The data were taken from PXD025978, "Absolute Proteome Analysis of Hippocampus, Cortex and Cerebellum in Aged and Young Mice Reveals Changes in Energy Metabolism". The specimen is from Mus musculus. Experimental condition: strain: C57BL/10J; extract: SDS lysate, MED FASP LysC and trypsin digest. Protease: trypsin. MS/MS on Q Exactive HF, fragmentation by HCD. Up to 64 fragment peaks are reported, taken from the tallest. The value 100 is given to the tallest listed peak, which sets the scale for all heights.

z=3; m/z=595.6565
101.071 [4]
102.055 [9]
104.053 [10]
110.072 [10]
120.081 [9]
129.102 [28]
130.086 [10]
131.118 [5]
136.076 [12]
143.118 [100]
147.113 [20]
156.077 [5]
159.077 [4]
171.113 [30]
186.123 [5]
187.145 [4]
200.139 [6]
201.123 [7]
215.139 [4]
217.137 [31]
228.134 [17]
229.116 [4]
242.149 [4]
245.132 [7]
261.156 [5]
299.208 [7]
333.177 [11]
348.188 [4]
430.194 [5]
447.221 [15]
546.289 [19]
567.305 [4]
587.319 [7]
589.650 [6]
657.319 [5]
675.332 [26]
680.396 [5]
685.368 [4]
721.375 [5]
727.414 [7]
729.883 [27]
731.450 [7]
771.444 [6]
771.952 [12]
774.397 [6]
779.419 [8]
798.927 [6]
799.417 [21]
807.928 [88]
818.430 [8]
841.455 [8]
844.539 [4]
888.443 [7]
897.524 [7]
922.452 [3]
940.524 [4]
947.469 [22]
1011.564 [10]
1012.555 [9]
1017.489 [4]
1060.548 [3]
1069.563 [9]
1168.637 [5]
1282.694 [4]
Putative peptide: GLGVARTLENVEVNGEK (almost certain)
Modifications: none
Chemical formula: C75H129N23O27
Monoisotopic mass: 1783.9428 Da
Bonds covered: 11 of 16
Peaks accounted for: 143.118 [a2] | 807.928 [y15++] | 171.113 [b2] | 129.102 [y1-H2O] | 729.883 [y13++] | 675.332 [y6] | 799.417 [y15-NH3++] | 147.113 [y1] | 546.289 [y5] | 228.134 [b3] | 447.221 [y4] | 333.177 [y3] | 1011.564 [b10] | 130.086 [y1-NH3] | 102.055 [Imm-E] | 779.419 [y14++] | 201.123 [int VE-CO] | 888.443 [y8] | 897.524 [b9] | 589.650 [parent-H2O+++] | 774.397 [y7] | 798.927 [y15-H2O++] | 200.139 [a3] | 657.319 [y6-H2O] | 721.375 [y13-NH3++] | 430.194 [y4-NH3] | 187.145 [int TL-CO] | 215.139 [int TL] | 1017.489 [y9] | 229.116 [int VE]